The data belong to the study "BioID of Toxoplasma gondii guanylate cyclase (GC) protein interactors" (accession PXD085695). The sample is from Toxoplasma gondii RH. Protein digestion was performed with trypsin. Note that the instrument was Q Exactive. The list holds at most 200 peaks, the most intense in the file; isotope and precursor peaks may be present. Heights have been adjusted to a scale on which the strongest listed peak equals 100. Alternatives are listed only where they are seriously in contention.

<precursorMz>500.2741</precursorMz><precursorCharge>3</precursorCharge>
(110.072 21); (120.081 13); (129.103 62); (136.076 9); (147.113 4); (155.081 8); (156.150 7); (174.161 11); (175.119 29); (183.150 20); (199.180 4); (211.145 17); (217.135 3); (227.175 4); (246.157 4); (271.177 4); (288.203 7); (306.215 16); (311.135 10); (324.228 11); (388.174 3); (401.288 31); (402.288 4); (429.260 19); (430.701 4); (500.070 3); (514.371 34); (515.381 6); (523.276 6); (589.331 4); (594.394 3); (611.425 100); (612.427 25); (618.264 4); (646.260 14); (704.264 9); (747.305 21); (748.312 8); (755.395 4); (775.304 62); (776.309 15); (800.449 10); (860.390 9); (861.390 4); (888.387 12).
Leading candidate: AC[Carbamidomethyl]REEELPLLIR
Posterior probability: 0.99
Could also be: none
Modified residues: carbamidomethylation on C2
Chemical formula: C64H111N19O20S
Error: +2.1 ppm
Bonds covered: 8 of 11
Source protein: Eukaryotic translation initiation factor 3 subunit 10, putative (BN1205_047740, B9PUT9)
Protein positions: 740-751
Protein's organism: Toxoplasma gondii
Measured neutral mass: 1497.800 Da
Order taken from the database: A1-R3
Assignments:
y1: 175.119
int(LP-CO): 183.150
int(LL-CO): 199.180
int(LP): 211.145
int(LL): 227.175
y2-NH3: 271.177
y2: 288.203
y5(2+): 306.215
int(LPL): 324.228
b3: 388.174
y3: 401.288
y3 isotope: 402.288
y4: 514.371
y5-NH3: 594.394
y5: 611.425
y5 isotope: 612.427
a5: 618.264
b5: 646.260
a6: 747.305
a6 isotope: 748.312
b6: 775.304
b6 isotope: 776.309
a7: 860.390
a7 isotope: 861.390
b7: 888.387